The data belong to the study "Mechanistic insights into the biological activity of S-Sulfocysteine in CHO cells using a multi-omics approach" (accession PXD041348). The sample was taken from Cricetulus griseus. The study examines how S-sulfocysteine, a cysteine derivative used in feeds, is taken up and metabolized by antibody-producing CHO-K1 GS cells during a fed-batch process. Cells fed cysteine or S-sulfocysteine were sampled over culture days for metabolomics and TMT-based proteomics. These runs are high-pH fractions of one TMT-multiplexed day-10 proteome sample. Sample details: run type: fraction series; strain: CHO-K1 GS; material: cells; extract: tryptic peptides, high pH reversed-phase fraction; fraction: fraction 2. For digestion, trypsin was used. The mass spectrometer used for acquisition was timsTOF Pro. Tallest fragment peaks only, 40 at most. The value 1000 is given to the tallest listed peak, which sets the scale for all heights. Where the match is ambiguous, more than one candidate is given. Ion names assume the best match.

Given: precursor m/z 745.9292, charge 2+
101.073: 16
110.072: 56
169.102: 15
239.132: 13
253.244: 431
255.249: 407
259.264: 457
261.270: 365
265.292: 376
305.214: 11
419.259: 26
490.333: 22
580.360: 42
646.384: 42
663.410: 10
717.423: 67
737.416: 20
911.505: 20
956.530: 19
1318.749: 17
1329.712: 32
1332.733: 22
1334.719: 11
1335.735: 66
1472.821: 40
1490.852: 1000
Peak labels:
m/z 580.36: y2
m/z 717.42: y3
m/z 419.26: b1
m/z 646.38: b3
m/z 911.51: b5
m/z 490.33: a2
m/z 737.42: p-NH3++
m/z 1490.85: p
m/z 110.07: immonium H
m/z 305.21: tag ion
Peptide call: [+304.2071]-NVQQHEK[+304.2071], probability 90%
Modified residues: a TMTpro tag on the N-terminus and a TMTpro tag on K7; Precursor mass error: -4.0 ppm; Bonds covered: 4 of 6; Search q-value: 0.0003; Residues the ladder does not order: V2-Q3, E6-K7